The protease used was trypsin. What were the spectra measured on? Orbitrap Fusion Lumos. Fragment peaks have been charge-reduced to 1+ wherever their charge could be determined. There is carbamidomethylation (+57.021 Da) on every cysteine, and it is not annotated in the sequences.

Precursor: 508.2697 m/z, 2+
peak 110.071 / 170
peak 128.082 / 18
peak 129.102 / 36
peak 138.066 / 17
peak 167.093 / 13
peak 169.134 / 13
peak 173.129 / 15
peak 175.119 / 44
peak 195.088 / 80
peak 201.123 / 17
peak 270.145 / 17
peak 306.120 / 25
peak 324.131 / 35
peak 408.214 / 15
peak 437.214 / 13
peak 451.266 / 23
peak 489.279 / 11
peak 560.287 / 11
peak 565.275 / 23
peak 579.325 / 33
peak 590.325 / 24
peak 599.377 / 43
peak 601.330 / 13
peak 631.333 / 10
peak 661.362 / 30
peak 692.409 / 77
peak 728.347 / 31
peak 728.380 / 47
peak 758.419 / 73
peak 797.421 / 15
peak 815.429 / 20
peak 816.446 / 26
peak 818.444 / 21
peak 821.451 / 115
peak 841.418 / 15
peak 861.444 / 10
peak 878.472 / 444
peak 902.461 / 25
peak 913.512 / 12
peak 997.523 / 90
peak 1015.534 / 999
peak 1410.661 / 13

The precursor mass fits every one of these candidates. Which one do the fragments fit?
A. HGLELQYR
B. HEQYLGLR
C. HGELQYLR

Result: C, HGELQYLR. Per candidate, the matched b and y ions number 7 for A, 4 for B and 11 for C.

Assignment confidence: 0.99
Peak labels: [(110.07, "immonium H"), (167.09, "a2"), (175.12, "y1"), (195.09, "b2"), (306.12, "b3-H2O"), (324.13, "b3"), (437.21, "b4"), (451.27, "y3"), (565.28, "b5"), (579.33, "y4"), (692.41, "y5"), (821.45, "y6"), (841.42, "b7"), (861.44, "y7-NH3"), (878.47, "y7"), (1015.53, "p")]